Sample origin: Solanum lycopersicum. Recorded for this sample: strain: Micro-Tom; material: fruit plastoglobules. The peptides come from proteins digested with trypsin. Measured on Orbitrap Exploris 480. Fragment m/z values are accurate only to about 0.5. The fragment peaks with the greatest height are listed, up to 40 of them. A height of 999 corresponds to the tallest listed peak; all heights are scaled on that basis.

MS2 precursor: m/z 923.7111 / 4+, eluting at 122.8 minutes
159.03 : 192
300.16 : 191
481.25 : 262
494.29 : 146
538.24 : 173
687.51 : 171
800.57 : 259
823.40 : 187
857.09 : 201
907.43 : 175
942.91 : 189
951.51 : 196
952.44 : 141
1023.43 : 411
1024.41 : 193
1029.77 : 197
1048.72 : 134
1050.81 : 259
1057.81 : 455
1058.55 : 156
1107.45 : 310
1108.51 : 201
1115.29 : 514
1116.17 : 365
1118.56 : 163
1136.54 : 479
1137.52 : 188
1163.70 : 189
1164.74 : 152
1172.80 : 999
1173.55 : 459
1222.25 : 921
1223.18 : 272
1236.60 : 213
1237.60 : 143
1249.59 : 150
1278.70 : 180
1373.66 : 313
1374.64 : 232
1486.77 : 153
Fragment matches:
159.03  W immonium
300.16  b3
494.29  y4
687.51  y12(2+)
800.57  y14(2+)
823.40  y7
857.09  y15(2+)
907.43  y16(2+)
942.91  y17(2+)
951.51  y8
952.44  y8+i
1023.43  b11
1024.41  b11+i
1048.72  y20-18(2+)
1050.81  y31(3+)
1057.81  y20(2+)
1107.45  y10
1108.51  y10+i
1115.29  y21(2+)
1118.56  b12-18
1136.54  b12
1137.52  b12+i
1163.70  y22-18(2+)
1172.80  y22(2+)
1222.25  y23(2+)
1236.60  y11
1237.60  y11+i
1249.59  b13
1278.70  y24(2+)
1373.66  y12
1374.64  y12+i
1486.77  y13
Suggested sequence: ALDWGPGGGPDLIVDDGGDATLLIHEGVKAEEEFAK - secure
Modifications: none
Formula: C164H251N41O56
Monoisotopic mass: 3690.8053 Da
Precursor error: +2.7 ppm
Explained intensity: 81%
Measured neutral mass: 3690.815 Da